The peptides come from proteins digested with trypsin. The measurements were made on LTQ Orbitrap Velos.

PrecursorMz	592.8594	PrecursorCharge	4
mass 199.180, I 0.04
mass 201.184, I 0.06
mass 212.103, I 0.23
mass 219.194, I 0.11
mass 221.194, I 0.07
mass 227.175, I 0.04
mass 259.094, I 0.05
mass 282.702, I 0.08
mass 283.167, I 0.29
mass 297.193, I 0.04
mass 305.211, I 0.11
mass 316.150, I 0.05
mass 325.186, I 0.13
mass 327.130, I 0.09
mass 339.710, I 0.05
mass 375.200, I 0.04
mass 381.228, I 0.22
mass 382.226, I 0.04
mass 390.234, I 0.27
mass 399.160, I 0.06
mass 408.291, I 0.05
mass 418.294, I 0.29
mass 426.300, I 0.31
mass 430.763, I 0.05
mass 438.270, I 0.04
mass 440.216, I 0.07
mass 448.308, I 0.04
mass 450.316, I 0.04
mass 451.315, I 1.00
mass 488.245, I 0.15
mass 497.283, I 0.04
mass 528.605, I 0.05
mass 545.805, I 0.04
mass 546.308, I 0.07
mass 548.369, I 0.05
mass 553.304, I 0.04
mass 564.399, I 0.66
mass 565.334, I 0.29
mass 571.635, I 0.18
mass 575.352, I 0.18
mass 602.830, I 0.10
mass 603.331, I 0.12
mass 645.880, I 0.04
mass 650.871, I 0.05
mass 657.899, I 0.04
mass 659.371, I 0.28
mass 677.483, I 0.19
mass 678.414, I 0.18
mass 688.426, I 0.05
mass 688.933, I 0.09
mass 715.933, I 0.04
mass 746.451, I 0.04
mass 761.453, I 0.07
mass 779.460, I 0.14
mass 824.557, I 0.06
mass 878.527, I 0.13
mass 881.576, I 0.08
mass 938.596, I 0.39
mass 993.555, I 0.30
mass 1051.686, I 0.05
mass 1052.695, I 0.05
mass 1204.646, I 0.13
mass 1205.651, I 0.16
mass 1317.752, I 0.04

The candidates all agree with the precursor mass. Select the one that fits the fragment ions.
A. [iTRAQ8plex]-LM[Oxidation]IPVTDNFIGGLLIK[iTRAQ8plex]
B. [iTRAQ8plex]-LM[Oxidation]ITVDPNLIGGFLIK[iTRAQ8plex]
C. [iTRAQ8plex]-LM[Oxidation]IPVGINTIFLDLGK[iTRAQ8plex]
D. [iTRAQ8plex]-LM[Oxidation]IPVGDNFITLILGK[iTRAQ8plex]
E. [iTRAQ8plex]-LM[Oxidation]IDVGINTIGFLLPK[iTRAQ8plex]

Choose B, [iTRAQ8plex]-LM[Oxidation]ITVDPNLIGGFLIK[iTRAQ8plex]. Matched b and y fragment ions: 8 for A, 17 for B, 4 for C, 4 for D and 5 for E.

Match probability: 0.99
Peak labels: y_1 at 451.315, y_2 at 564.399, y_2++ at 282.702, y_3 at 677.483, y_4 at 824.557, y_5 at 881.576, y_6 at 938.596, y_7 at 1051.686, y_10++ at 688.426, b_1 at 418.294, b_2 at 565.334, b_3 at 678.414, b_4 at 779.460, b_5 at 878.527, b_6 at 993.555, b_8 at 1204.646, b_9 at 1317.752, b_4-H2O at 761.453, int(LI-CO) at 199.180, int(PN) at 212.103, int(LI) at 227.175, int(TVD) at 316.150, int(PNL) at 325.186, int(DPN) at 327.130, int(IGGF) at 375.200, int(PNLI) at 438.270, intact tag at 305.211, y_7 isotope at 1052.695, b_8 isotope at 1205.651